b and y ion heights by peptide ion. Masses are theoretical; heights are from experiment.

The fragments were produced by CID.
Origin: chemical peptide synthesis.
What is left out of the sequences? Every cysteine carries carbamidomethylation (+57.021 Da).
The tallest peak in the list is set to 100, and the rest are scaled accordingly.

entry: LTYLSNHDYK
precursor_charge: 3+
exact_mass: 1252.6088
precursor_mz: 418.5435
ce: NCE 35
mz: [147.113, 213.105, 215.139, 281.635, 310.176, 378.202, 382.172, 425.203, 438.714, 472.727, 491.286, 520.246, 554.259, 562.262, 570.770, 578.318, 676.305, 692.361, 763.337, 876.421, 944.447]
i: [2, 1, 22, 1, 39, 2, 6, 1, 10, 33, 1, 100, 2, 4, 34, 2, 1, 1, 4, 1, 1]
ann: ["y1", "y3++", "b2", "y4++", "y2", "b3", "y6++", "y3", "y7++", "b8++", "b4", "y8++", "b9++", "y4", "y9++", "b5", "y5", "b6", "y6", "y7", "b8"]

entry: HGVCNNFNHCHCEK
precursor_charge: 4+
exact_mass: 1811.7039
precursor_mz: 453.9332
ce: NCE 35
mz: [147.113, 195.088, 227.597, 245.097, 276.155, 284.618, 290.783, 294.156, 328.797, 341.640, 367.141, 377.820, 414.163, 415.174, 435.671, 453.849, 454.187, 459.849, 472.196, 492.692, 507.192, 513.193, 540.215, 540.725, 556.207, 559.222, 566.227, 568.230, 573.245, 623.248, 680.269, 682.273, 733.276, 769.285, 829.341, 870.335]
i: [2, 12, 5, 1, 8, 6, 2, 15, 2, 27, 8, 15, 7, 40, 82, 3, 3, 2, 14, 64, 5, 6, 7, 5, 22, 10, 100, 14, 10, 38, 13, 11, 1, 1, 1, 1]
ann: ["y1", "b2", "b4++", "y5+++", "y2", "b5++", "y6+++", "b3", "y7+++", "b6++", "y5++", "y8+++", "b10+++", "b7++", "y6++", "y10+++", "b4", "b11+++", "b8++", "y7++", "y11+++", "b12+++", "y12+++", "b9++", "b13+++", "y13+++", "y8++", "b5", "y4", "y9++", "y10++", "b6", "y5", "b12++", "b7", "y6"]

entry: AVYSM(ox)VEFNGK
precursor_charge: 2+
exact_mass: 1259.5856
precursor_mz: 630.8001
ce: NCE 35
mz: [204.134, 318.177, 334.176, 347.182, 421.208, 464.216, 465.246, 545.747, 568.244, 594.288, 595.282, 667.312, 693.357, 796.355, 840.392, 927.424, 943.423, 1057.466, 1090.487, 1114.487]
i: [4, 8, 5, 1, 5, 2, 18, 100, 7, 19, 9, 11, 15, 12, 8, 21, 7, 6, 16, 3]
ann: ["y2", "y3", "b3", "y6++", "b4", "y8++", "y4", "y9++", "b5", "y5", "y10++", "b6", "y6", "b7", "y7", "y8", "b8", "b9", "y9", "b10"]